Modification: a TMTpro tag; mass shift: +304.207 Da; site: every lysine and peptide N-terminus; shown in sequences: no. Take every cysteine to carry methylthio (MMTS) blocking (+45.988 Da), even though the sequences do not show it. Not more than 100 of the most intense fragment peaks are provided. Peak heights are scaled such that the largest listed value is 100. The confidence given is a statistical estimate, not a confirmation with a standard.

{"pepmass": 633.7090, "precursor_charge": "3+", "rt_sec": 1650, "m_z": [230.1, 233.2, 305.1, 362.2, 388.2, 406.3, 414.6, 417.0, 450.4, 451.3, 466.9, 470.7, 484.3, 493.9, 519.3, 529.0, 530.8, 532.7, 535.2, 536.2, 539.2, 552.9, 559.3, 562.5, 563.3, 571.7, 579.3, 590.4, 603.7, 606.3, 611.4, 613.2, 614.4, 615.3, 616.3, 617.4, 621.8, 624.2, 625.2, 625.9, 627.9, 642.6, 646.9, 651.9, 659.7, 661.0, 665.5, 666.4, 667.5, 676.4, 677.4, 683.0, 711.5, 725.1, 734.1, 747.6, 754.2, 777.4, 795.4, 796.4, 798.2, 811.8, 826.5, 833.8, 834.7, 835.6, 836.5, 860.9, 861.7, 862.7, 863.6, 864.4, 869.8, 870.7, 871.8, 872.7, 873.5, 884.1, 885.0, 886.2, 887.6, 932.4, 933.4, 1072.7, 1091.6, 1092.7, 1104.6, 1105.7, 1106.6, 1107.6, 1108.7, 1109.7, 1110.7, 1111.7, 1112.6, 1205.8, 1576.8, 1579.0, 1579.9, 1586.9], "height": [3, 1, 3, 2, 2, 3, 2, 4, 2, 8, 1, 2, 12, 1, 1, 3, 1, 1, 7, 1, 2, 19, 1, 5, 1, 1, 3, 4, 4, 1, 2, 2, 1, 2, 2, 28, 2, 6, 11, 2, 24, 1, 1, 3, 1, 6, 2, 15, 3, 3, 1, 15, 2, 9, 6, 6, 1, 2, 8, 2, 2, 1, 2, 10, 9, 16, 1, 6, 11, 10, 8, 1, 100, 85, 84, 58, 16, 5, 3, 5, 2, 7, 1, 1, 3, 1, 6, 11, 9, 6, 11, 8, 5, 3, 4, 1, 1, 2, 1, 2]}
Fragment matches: 451.3 y1, 579.3 y2, 666.4 y3, 795.4 y4, 932.4 y5, 683.0 y6++, 747.6 y7++, 406.3 b1, 535.2 b2, 484.3 b3++, 1104.6 b4, 552.9 b4++, 617.4 b5++, 661.0 b6++, 725.1 b7++, 651.9 b6-H2O++, 627.9 p-H2O+++, 536.2 b2 isotope, 667.5 y3 isotope, 796.4 y4 isotope, 933.4 y5 isotope
Matches:
1. TEKHESQK - very high, 99%
Mods: only the fixed ones
Chemical formula: C64[13C]21H142N16[15N]6O25
Calculated monoisotopic mass: 1898.1043 Da
Explained intensity: 24%
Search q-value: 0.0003
From protein: Src substrate cortactin (CTTN, Q14247)
Precursor neutral mass: 1898.105 Da
Stretches of unproven order: none

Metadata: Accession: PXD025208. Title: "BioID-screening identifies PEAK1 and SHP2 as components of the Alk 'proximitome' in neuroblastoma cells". The analysed material came from Homo sapiens. Experimental condition: strain: neuroblastoma cell line expressing inducible ALK-BirA*; material: cells; extract: streptavidin pull-down of biotinylated proteins. Protease for the digest: trypsin. Acquisition: CID on Orbitrap Fusion Lumos. Low-resolution MS/MS; allow 0.5 m/z on fragment masses.